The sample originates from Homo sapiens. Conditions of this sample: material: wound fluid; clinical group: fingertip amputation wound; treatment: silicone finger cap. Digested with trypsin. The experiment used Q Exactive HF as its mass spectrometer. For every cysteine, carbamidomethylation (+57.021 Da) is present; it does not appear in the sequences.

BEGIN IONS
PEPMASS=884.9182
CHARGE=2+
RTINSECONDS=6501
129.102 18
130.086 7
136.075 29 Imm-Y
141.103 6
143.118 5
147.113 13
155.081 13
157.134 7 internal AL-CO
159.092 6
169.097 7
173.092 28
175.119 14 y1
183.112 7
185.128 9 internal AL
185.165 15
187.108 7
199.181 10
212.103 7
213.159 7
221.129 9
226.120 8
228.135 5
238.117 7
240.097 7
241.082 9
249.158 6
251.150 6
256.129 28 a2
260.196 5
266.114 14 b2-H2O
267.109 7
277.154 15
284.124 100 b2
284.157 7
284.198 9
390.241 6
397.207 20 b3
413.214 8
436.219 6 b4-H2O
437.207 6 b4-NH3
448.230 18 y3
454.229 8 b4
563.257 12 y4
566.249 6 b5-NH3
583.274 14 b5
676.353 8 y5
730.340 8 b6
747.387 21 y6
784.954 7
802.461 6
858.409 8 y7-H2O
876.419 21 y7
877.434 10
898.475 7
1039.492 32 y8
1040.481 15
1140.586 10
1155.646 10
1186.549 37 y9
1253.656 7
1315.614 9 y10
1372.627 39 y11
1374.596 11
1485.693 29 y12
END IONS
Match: [+26.0157]-EQLGEFYEALDCLR
Match confidence: 0.85
Runners-up: other, probability 0.15
Modifications: an acetaldehyde adduct on the N-terminus; Calculated monoisotopic mass: 1767.8138 Da; Mass error: +4.6 ppm; Explained intensity: 59%; Bond coverage: 11 of 13; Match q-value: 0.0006; Organism: Homo sapiens; Measured neutral mass: 1767.822 Da